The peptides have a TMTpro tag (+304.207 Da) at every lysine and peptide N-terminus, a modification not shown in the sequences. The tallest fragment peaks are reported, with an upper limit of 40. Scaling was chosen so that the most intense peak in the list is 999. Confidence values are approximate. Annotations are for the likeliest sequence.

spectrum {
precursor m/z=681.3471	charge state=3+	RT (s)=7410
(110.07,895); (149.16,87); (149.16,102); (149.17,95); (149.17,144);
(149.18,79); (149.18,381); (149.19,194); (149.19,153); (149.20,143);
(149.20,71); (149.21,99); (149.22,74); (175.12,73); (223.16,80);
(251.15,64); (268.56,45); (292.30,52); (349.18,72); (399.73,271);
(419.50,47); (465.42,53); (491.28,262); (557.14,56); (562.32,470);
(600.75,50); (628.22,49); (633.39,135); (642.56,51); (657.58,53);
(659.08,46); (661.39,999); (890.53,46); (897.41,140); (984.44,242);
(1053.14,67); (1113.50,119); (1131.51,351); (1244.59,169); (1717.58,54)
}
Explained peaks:
- y1+ +R, 175.12
- y3+ +SS, 349.18
- y8+, 897.41
- y9+ +S, 984.44
- y10+ +F, 1131.51
- y11+ +L, 1244.59
- b2+ +AD, 491.28
- b3+ +A, 562.32
- b4+ +V, 661.39
- b5++ +H, 399.73
- y10-H2O+, 1113.50
- a4+, 633.39
- int. HL-CO, 223.16
- int. HL, 251.15
- Imm-H, 110.07
Rank 1: ADAVHLFSGSQFESSR
Confidence in the match: 0.99
Next best: none close
Theoretical neutral mass: 2041.0190 Da | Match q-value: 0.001 | Organism: Mus musculus

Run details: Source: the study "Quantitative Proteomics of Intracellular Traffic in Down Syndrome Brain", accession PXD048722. The sample comes from Mus musculus. Conditions of this sample: strain: Ts65Dn x B6C3F1 offspring; material: cerebral cortex synaptic fraction; extract: Triton-insoluble synaptic fraction. Peptides were produced with trypsin as the protease. The spectra were recorded on Orbitrap Fusion.